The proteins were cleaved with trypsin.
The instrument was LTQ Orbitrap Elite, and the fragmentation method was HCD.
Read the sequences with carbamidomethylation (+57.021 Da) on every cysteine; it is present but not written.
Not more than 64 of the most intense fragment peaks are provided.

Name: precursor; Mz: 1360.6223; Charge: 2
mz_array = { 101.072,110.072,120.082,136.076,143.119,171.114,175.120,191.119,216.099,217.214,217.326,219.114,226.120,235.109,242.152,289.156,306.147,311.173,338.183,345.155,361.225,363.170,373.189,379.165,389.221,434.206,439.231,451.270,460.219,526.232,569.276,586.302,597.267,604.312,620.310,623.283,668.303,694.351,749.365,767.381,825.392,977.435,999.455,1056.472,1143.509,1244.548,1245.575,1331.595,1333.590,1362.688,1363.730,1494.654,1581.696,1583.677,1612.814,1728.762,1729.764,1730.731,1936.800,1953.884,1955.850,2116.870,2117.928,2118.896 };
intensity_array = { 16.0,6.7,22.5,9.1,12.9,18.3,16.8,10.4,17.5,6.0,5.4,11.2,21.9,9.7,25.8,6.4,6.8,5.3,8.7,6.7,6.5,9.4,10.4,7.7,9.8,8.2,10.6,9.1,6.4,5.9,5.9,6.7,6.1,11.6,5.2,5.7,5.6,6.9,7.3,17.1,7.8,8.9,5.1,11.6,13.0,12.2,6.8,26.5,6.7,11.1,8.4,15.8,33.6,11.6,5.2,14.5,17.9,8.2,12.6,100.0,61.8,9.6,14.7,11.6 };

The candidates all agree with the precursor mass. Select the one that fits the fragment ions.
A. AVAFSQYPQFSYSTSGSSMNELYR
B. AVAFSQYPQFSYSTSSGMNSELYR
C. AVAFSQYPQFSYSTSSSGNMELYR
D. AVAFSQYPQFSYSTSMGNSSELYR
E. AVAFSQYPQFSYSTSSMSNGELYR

A, AVAFSQYPQFSYSTSGSSMNELYR. Counting the matched b and y ions gives 20 for A, 17 for B, 18 for C, 17 for D and 17 for E.

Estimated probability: 99%
Annotation: 101.072 (imm Q); 120.082 (imm F); 136.076 (imm Y); 143.119 (a2+); 171.114 (b2+); 175.120 (y1+); 191.119 (int(AF-CO)); 216.099 (int(SQ)); 219.114 (int(AF)); 226.120 (int(PQ)); 235.109 (int(FS)); 242.152 (b3+); 306.147 (int(AFS)); 338.183 (y2+); 345.155 (int(FSQ-H2O)); 361.225 (a4+); 363.170 (int(FSQ)); 373.189 (int(PQF)); 379.165 (int(SQY)); 389.221 (b4+); 434.206 (int(AFSQ)); 451.270 (y3+); 460.219 (int(PQFS)); 526.232 (int(FSQY)); 586.302 (b6-H2O+); 604.312 (b6+); 623.283 (int(PQFSY)); 694.351 (y5+); 749.365 (b7-H2O+); 767.381 (b7+); 825.392 (y6+); 977.435 (y17++); 999.455 (y8+); 1056.472 (y9+); 1143.509 (y10+); 1244.548 (y11+); 1331.595 (y12+); 1494.654 (y13+); 1581.696 (y14+); 1728.762 (y15+); 1729.764 (y15+ M+1); 1936.800 (y17-NH3+); 1953.884 (y17+)